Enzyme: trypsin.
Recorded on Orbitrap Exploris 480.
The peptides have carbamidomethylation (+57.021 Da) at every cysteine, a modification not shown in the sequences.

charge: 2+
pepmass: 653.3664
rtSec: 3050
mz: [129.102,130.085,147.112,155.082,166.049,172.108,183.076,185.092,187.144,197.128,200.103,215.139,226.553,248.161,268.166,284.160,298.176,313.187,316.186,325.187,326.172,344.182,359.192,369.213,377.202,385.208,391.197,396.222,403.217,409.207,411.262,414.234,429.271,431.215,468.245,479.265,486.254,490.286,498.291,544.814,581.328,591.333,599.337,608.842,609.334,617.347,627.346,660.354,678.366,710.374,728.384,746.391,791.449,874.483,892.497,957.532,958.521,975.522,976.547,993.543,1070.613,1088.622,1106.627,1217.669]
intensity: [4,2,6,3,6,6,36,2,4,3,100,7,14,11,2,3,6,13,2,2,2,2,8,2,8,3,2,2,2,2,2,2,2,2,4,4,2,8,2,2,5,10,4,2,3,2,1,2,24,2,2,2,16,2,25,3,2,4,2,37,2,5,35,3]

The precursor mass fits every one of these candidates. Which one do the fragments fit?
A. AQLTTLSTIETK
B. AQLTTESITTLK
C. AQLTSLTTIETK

Answer A: AQLTTLSTIETK. Matches among the b and y ions: 13 for A, 9 for B and 11 for C.

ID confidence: 0.99
Fragment annotation: 200.103 = b2; 993.543 = y9; 183.076 = b2-NH3; 1106.627 = y10; 892.497 = y8; 678.366 = y6; 791.449 = y7; 313.187 = b3; 248.161 = y2; 591.333 = y5; 359.192 = y3-H2O; 377.202 = y3; 490.286 = y4; 215.139 = LT internal; 147.112 = y1; 172.108 = a2; 298.176 = LTT-H2O internal; 1088.622 = y10-H2O; 187.144 = LT-CO internal; 129.102 = y1-H2O; 197.128 = LT-H2O internal; 609.334 = y11-NH3^2; 1217.669 = y11-NH3; 874.483 = y8-H2O; 414.234 = b4; 130.085 = y1-NH3; 431.215 = STIE internal; 326.172 = TIE-H2O internal; 608.842 = y11-H2O^2; 344.182 = TIE internal; 660.354 = y6-H2O; 316.186 = LTT internal; 544.814 = y10-H2O^2; 403.217 = TTLS internal; 429.271 = LTTL internal